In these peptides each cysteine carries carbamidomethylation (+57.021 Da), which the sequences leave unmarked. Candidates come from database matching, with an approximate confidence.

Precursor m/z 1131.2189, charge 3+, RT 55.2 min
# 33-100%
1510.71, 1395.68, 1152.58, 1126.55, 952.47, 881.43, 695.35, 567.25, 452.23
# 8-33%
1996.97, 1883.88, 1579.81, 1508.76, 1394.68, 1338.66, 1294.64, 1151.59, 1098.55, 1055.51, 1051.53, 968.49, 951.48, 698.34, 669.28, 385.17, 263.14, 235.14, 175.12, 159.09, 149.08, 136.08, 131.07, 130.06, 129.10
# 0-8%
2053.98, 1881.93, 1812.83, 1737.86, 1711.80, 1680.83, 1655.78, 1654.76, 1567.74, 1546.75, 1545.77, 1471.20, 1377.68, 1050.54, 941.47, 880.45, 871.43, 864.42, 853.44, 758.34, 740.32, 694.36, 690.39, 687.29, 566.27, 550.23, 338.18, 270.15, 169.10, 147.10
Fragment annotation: y1 175.12, y2 338.18, y3 452.23, y4 567.25, y5 695.35, y6 881.43, y7 952.47, y8 1051.53, y9 1152.58, y10 1338.66, y12 1508.76, y13 1579.81, y14 1680.83, y15 1737.86, y17 1881.93, y17++ 941.47, b2 263.14, b6 690.39, b8 968.49, b9 1055.51, b10 1126.55, b12 1294.64, b13 1395.68, b13++ 698.34, b14 1510.71, b15 1567.74, b16 1654.76, b17 1711.80, b18 1812.83, b19 1883.88, b20 1996.97, b21 2053.98, y4-NH3 550.23, b13-H2O 1377.68, a2 235.14, int(AP) 169.10, int(PAT) 270.15, int(PATD) 385.17, immonium Y 136.08, immonium W 159.09
Best match: YVLTGRYDSAPATDGSGTALGWTVAWKN[+0.9840]NYR
Confidence: 0.80
Not ruled out: YVLTGRYDSAPATDGSGTALGWTVAWKNN[+0.9840]YR, 0.05
Protein: Streptavidin (P22629); Protein's organism: Streptomyces avidinii; Precursor neutral mass: 3390.635 Da

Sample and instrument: Biological source: Homo sapiens. Conditions of this sample: material: cultured cells incubated with human plasma; treatment: human plasma and biotin (TurboID proximity labeling); extract: streptavidin pull-down of biotinylated proteins. Peptides were produced with trypsin as the protease. Which instrument and fragmentation? Q Exactive and HCD.